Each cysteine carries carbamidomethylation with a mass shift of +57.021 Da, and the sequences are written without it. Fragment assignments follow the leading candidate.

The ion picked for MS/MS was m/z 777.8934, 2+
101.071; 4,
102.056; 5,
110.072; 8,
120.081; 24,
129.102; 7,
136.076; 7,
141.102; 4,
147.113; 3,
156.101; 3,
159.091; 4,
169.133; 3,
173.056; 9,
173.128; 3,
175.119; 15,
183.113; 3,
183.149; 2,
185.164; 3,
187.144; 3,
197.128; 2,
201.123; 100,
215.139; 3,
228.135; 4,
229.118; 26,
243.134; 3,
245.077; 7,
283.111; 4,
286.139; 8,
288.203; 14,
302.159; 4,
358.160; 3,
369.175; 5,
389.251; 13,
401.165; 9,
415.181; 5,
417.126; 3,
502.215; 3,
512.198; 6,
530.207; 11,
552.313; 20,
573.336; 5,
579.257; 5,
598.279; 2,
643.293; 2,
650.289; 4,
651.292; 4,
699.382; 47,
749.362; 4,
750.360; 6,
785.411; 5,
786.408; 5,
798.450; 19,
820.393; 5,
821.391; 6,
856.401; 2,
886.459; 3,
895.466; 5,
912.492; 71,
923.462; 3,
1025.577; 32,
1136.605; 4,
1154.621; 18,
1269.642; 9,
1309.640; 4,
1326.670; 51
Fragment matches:
- Imm-E, 102.056
- Imm-F, 120.081
- Imm-Y, 136.076
- GD internal, 173.056
- y1, 175.119
- TI-CO internal, 187.144
- TI-H2O internal, 197.128
- a2, 201.123
- TI internal, 215.139
- IN internal, 228.135
- b2, 229.118
- EI internal, 243.134
- DE internal, 245.077
- b3, 286.139
- y2, 288.203
- DEI internal, 358.160
- y3, 389.251
- b4, 401.165
- IGDE internal, 415.181
- a5, 502.215
- b5-H2O, 512.198
- b5, 530.207
- y4, 552.313
- b6, 643.293
- y5, 699.382
- y6, 798.450
- b8, 856.401
- y7-NH3, 895.466
- y7, 912.492
- y8, 1025.577
- y9-H2O, 1136.605
- y9, 1154.621
- y10, 1269.642
- y11-NH3, 1309.640
- y11, 1326.670
Candidate: DIGDEINVFYTIR (99%)
PTMs: none
Calculated monoisotopic mass: 1553.7726 Da
Precursor mass error: -0.2 ppm
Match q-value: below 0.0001
Species: Mus musculus
Measured neutral mass: 1553.772 Da
Residues the ladder does not order: D1-I2

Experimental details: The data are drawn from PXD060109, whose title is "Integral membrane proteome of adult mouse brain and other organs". The sample under study is from Mus musculus. The sample: genotype: wild type; material: spleen; extract: integral membrane fraction (carbonate-extracted); time: adult. Cleaved with trypsin.